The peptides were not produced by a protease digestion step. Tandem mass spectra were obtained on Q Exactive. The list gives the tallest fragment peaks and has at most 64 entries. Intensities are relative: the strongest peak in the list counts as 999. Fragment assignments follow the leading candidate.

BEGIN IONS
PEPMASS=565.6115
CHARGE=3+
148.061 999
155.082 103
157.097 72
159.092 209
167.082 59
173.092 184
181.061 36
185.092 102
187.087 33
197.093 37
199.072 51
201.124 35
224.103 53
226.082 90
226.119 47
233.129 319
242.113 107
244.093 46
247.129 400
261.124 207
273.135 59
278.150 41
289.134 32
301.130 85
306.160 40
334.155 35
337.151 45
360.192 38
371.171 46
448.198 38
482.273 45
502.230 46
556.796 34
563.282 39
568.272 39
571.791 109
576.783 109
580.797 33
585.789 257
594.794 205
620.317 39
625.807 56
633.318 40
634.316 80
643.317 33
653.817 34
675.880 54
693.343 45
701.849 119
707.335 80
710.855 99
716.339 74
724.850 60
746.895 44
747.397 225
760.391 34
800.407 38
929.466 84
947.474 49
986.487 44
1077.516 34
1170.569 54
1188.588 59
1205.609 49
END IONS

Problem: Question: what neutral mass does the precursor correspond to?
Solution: 1693.813 Da = 3 × (m/z − 1.00728).

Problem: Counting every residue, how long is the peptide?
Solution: It contains 14 residues.

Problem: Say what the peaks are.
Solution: 148.061 -> y1, 247.129 -> y2, 244.093 -> b2, 800.407 -> b6, 947.474 -> b7, 1188.588 -> b10, 594.794 -> b10 2+, 643.317 -> b11 2+, 724.850 -> b12 2+, 226.082 -> b2-H2O, 482.273 -> b4-H2O, 929.466 -> b7-H2O, 986.487 -> b8-H2O, 1170.569 -> b10-H2O, 585.789 -> b10-H2O 2+, 634.316 -> b11-H2O 2+, 716.339 -> b12-NH3 2+, 155.082 -> internal GP, 157.097 -> internal PS-CO, 167.082 -> internal PS-H2O, 185.092 -> internal PS, 224.103 -> internal GPS-H2O, 233.129 -> internal PY-CO, 242.113 -> internal GPS, 261.124 -> internal PY, 273.135 -> internal NW-CO, 301.130 -> internal NW, 306.160 -> internal WF-CO, 334.155 -> internal WF, 360.192 -> internal PYV, 448.198 -> internal NWF, 159.092 -> imm(W)

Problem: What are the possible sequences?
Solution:
* ENKKNWFGPSPYVE, secure, 99%

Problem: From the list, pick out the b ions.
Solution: b2, b6, b7, b10, b11 and b12.

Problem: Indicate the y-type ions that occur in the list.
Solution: y1 and y2.

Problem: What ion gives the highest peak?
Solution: The signal at m/z 148.061 corresponds to y1, namely the last residue (E), charge 1+.

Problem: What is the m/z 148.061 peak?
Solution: mz=148.061; ion=y1; description=the last residue (E), charge 1+